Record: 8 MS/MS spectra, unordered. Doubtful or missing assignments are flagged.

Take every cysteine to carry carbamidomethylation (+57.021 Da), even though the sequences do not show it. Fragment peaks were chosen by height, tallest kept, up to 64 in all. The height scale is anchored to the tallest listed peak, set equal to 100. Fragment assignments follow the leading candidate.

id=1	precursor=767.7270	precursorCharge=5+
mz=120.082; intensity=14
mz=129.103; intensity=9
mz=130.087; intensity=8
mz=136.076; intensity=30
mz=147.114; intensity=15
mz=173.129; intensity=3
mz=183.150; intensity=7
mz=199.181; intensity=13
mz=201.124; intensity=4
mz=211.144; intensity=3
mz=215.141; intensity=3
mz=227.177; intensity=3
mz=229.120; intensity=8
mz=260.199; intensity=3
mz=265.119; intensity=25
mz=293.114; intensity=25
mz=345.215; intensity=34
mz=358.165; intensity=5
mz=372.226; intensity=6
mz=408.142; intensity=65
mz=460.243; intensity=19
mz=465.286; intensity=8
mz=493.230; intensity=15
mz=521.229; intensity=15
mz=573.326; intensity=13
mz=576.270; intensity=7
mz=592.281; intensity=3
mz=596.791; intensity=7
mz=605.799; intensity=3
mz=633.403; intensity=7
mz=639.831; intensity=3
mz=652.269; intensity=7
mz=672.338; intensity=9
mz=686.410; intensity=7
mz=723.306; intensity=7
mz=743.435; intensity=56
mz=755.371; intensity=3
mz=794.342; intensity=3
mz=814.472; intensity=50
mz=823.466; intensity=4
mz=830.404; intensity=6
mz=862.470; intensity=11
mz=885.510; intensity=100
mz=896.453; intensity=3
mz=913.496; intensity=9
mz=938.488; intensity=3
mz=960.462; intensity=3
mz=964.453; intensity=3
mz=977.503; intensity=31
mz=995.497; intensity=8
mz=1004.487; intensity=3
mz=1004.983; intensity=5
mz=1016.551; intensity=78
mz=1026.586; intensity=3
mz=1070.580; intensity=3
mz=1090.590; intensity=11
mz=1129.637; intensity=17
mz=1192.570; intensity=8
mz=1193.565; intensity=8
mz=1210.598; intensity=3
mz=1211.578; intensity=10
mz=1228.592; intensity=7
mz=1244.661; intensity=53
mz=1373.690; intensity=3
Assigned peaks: nothing assigned
Candidate: unassigned

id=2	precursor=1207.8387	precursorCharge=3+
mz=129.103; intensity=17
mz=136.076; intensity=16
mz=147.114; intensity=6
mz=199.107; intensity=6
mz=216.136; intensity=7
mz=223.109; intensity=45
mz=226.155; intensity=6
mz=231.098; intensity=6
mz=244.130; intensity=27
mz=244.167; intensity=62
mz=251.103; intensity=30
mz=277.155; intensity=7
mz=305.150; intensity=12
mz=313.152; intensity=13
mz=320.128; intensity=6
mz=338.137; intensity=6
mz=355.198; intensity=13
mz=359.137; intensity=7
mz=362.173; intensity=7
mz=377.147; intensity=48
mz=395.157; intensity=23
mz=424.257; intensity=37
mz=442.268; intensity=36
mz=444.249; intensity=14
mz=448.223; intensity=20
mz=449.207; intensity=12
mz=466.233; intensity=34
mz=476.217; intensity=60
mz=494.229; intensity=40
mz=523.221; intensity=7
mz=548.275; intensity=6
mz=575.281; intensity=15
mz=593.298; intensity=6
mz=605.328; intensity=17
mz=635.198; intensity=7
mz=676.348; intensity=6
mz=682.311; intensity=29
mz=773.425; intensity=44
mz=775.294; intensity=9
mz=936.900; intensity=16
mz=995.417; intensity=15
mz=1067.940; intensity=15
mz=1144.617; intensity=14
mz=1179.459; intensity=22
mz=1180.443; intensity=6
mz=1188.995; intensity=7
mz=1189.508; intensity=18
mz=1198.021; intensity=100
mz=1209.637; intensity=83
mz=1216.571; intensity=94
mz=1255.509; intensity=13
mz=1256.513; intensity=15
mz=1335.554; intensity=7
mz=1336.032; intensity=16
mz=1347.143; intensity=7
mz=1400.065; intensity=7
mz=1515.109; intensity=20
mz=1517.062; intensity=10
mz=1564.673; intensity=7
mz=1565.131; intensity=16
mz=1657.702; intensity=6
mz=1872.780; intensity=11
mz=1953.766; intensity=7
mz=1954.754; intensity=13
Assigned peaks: nothing assigned
Candidate: none found

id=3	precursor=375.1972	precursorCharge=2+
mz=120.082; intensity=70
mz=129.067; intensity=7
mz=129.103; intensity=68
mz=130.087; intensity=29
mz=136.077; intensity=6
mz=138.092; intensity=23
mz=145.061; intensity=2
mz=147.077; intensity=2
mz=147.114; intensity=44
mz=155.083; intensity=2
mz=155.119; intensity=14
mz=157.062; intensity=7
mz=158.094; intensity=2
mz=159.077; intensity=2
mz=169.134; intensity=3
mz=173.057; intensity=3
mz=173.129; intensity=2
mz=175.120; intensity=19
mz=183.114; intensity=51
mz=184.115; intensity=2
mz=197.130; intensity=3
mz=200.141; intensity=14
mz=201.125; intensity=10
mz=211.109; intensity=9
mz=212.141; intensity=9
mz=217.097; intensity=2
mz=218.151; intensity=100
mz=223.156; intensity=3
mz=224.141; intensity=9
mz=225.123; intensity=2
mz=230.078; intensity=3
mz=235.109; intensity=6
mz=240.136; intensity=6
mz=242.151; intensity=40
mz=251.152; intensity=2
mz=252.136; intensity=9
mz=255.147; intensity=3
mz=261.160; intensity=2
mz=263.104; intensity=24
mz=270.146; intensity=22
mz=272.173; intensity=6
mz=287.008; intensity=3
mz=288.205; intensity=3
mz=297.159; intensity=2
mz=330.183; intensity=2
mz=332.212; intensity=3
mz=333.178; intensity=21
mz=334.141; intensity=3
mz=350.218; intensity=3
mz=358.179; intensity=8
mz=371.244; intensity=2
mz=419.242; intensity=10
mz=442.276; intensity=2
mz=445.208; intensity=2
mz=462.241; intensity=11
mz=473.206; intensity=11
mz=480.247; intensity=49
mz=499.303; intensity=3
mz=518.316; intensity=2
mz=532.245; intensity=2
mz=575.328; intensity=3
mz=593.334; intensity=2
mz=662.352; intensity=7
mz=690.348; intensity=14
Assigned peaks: {"120.08": "imm. F", "129.10": "y1-18", "130.09": "y1-17", "147.11": "y1", "200.14": "y2-18", "201.13": "y2-17", "218.15": "y2", "235.11": "internal-FD-28", "242.15": "a3", "252.14": "b3-18", "263.10": "internal-FD", "270.15": "b3", "333.18": "y3", "334.14": "internal-FDA", "462.24": "y4-18", "480.25": "y4", "532.25": "b5"}
Candidate: [+42.0106]-LGGFDAK
P(correct): 0.45

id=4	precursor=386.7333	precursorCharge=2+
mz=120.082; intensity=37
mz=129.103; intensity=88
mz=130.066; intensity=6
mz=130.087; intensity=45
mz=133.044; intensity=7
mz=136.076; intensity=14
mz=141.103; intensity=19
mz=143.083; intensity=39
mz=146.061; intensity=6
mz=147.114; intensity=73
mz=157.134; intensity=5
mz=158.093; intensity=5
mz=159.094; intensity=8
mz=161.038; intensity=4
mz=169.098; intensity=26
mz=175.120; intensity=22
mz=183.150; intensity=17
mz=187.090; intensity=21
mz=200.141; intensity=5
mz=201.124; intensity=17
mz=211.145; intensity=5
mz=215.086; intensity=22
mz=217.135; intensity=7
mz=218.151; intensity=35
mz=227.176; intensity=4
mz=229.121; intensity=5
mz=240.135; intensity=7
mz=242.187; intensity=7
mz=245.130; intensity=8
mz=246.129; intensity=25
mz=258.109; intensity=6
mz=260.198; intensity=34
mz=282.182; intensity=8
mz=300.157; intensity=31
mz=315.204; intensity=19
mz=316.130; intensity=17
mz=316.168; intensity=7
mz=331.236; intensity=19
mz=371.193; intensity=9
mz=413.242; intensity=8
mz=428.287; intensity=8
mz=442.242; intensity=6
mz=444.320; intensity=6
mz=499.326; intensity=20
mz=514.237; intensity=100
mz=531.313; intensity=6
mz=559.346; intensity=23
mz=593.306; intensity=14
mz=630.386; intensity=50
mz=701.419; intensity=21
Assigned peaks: {"129.10": "y1-18", "130.09": "y1-17", "143.08": "b2", "147.11": "y1", "200.14": "y2-18", "201.12": "y2-17", "218.15": "y2", "258.11": "internal-AAD", "300.16": "internal-ADL", "331.24": "y3", "371.19": "internal-AADL", "413.24": "internal-ADLL", "444.32": "y4", "559.35": "y5", "630.39": "y6", "701.42": "y7"}
Candidate: AAADLLAK
P(correct): 0.99
Backbone bonds with an ion: 7 of 7

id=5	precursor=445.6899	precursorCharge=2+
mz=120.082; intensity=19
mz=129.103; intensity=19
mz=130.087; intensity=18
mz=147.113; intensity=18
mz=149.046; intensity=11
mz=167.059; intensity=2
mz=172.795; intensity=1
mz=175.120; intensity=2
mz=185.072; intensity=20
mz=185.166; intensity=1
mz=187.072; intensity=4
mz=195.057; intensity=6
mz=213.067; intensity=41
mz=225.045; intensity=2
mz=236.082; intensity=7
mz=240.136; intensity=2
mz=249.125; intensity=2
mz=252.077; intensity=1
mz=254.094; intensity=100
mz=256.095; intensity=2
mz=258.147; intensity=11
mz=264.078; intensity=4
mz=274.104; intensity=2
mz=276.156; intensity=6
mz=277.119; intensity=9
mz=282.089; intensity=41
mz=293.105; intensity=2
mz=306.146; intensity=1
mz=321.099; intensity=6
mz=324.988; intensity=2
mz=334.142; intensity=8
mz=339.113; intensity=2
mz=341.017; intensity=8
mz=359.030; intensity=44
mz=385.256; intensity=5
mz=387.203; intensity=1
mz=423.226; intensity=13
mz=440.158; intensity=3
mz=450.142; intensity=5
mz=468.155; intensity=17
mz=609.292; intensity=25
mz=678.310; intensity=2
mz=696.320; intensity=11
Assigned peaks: nothing assigned
Candidate: no confident match

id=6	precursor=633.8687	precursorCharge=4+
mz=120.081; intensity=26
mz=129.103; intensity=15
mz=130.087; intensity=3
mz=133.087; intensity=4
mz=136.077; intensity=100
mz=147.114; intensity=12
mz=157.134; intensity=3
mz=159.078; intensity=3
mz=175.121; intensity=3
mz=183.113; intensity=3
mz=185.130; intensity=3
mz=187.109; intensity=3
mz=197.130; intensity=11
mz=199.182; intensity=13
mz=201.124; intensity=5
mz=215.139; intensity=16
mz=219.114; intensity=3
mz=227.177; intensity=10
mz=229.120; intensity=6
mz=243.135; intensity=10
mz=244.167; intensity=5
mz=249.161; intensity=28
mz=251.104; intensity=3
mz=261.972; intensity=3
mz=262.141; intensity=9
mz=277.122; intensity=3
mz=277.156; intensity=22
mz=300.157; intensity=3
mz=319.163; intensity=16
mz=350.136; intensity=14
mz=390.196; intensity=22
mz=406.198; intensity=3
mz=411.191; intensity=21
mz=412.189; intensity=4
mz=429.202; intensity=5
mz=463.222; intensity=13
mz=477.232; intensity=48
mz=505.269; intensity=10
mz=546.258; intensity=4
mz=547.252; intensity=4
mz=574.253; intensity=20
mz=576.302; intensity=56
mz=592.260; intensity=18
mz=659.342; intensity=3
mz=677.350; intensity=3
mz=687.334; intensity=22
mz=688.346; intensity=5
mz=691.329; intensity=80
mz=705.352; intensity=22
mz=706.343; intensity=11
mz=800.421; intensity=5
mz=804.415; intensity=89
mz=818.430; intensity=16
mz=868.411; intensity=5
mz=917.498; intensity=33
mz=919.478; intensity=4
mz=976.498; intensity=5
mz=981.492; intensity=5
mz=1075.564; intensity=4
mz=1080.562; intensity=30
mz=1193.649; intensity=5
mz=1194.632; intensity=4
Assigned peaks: nothing assigned
Candidate: none found

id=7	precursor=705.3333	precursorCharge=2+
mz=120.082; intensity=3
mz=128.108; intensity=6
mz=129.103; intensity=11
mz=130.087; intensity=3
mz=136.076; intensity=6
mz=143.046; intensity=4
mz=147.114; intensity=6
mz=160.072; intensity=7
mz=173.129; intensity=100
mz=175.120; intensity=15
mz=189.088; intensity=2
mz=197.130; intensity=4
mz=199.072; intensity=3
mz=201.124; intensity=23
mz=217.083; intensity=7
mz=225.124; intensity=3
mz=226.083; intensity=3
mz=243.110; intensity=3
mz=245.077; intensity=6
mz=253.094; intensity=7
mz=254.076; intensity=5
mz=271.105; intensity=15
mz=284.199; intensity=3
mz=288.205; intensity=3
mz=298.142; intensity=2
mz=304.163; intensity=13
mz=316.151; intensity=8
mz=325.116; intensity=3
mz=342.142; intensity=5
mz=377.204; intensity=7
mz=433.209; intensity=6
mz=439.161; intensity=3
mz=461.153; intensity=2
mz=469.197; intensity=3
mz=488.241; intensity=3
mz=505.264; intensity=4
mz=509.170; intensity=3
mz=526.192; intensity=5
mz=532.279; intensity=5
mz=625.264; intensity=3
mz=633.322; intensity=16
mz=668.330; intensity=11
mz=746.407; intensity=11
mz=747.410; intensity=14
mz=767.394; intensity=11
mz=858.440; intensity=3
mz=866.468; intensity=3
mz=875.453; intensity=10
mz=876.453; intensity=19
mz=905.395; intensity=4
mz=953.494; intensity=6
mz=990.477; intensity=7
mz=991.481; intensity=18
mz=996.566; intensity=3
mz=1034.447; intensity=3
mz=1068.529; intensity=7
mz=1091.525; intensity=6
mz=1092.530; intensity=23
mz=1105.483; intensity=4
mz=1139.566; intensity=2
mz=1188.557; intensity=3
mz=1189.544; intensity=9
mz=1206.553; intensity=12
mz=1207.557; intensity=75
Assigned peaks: nothing assigned
Candidate: no peptide assigned

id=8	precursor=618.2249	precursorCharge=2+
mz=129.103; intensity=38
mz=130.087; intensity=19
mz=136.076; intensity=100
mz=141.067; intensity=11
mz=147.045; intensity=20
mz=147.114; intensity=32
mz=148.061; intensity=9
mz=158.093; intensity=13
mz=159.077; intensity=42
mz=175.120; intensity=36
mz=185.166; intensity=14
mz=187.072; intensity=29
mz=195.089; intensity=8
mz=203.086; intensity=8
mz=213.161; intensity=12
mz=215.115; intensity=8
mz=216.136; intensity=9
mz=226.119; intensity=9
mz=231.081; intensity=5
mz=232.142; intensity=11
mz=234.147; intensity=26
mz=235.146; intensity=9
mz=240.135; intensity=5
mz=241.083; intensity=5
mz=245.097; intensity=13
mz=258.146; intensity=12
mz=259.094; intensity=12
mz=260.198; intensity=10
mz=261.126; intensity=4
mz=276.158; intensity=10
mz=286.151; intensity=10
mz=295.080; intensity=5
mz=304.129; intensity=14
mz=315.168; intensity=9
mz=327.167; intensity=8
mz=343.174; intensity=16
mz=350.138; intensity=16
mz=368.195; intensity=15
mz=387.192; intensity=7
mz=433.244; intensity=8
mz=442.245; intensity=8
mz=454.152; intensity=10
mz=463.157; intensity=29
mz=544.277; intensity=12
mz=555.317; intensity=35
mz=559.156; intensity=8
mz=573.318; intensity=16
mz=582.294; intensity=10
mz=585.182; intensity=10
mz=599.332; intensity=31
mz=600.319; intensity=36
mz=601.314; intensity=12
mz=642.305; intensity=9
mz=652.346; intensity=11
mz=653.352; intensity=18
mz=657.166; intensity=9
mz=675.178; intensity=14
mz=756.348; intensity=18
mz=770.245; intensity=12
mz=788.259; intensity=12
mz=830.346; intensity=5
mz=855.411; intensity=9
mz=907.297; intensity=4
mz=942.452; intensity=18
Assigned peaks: nothing assigned
Candidate: no confident match

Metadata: The sample was sourced from Arabidopsis thaliana. The protease here was trypsin. The experiment used Q Exactive as its mass spectrometer.